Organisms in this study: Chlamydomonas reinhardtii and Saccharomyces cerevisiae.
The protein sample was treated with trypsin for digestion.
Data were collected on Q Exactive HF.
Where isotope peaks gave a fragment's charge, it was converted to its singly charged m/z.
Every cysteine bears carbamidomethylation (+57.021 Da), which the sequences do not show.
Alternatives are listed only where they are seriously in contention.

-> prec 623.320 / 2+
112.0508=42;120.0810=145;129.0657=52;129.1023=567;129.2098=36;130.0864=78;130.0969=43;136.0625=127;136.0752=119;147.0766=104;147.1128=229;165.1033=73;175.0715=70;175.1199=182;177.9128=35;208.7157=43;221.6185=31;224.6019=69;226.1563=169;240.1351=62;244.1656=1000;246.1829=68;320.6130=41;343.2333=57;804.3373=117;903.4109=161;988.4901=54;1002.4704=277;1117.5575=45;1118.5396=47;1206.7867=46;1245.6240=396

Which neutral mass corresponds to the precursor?
It is 1244.625 Da, since (m/z − 1.00728) × 2 gives that value.

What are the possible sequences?
KEESSNEVVPK
Assignment confidence: 99%
Next best: none

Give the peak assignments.
y2 at 244.1656 | y1-H2O at 129.1023 | p at 1245.6240 | b9 at 1002.4704 | y1 at 147.1128 | y2-H2O at 226.1563 | b8 at 903.4109 | b7 at 804.3373 | internal SS-CO at 147.0766 | y1-NH3 at 130.0864 | internal SS at 175.0715 | b2-H2O at 240.1351 | y3 at 343.2333 | y9 at 988.4901

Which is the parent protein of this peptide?
FACT complex subunit POB3 (POB3, Q04636, Saccharomyces cerevisiae), residues 191 to 201.

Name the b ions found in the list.
b7, b8 and b9.

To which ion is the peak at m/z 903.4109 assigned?
m/z 903.4109 is labelled b8, which refers to the first 8 residues (KEESSNEV), charge 1+.

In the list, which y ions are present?
y1, y2, y3 and y9.